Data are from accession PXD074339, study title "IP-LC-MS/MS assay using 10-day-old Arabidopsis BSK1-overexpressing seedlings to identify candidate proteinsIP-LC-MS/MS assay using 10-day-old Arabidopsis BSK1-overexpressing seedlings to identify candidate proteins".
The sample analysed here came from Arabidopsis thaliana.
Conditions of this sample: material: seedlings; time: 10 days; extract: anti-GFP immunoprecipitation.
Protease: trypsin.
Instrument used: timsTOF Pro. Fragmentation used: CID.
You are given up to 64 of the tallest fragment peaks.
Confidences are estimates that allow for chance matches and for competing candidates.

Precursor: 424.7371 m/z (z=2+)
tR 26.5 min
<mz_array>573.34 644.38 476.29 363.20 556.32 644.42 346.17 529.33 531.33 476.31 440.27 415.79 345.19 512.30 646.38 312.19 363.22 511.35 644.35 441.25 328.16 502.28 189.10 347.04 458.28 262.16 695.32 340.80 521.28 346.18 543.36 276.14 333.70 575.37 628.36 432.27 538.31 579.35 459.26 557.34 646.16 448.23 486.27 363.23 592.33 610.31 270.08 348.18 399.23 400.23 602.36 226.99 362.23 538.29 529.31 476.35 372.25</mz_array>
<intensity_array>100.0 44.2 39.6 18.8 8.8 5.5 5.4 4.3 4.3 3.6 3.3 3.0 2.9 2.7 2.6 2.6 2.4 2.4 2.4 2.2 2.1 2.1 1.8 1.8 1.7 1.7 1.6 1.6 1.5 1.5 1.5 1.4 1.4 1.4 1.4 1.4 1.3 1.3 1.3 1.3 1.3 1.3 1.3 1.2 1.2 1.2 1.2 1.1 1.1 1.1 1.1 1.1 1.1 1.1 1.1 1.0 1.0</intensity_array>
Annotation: 276.14 (b2) | 312.19 (internal PLT) | 345.19 (a3) | 346.17 (y3-NH3) | 363.20 (y3) | 399.23 (internal PLTS) | 458.28 (y4-H2O) | 459.26 (y4-NH3) | 476.29 (y4) | 486.27 (b4) | 556.32 (y5-NH3) | 573.34 (y5)
Best candidate: KM[Oxidation]PLTSR (confidence 0.65); or other (confidence 0.35)